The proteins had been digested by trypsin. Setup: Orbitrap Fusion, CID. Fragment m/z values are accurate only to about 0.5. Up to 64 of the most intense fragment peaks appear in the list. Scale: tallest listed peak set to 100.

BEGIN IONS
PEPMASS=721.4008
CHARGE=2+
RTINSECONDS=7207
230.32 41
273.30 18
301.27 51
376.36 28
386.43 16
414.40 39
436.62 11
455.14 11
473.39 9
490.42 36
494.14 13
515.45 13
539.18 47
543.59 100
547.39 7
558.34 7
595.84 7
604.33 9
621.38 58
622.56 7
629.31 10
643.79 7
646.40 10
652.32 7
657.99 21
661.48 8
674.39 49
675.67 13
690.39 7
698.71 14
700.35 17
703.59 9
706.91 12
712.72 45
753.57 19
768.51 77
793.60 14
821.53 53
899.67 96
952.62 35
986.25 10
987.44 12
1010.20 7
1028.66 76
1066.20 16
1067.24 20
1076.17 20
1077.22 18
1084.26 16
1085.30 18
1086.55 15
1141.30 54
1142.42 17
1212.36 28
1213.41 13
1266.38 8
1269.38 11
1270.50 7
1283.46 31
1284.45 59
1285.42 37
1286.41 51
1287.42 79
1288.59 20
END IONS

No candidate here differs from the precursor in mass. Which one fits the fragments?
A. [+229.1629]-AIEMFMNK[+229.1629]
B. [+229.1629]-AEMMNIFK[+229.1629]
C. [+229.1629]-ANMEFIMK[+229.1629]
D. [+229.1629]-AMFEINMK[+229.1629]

Option A. Count the b and y ions that match: 14 for A, 4 for B, 5 for C and 7 for D.

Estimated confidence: very high, 99%
Fragment annotation:
- a1, 273.30
- b1, 301.27
- y1, 376.36
- a2, 386.43
- b2, 414.40
- y2-NH3, 473.39
- y2, 490.42
- a3, 515.45
- b3, 543.59
- y3-NH3, 604.33
- y3, 621.38
- y3 isotope, 622.56
- b4, 674.39
- parent-H2O^2, 712.72
- y4, 768.51
- b5, 821.53
- y5, 899.67
- b6, 952.62
- y6, 1028.66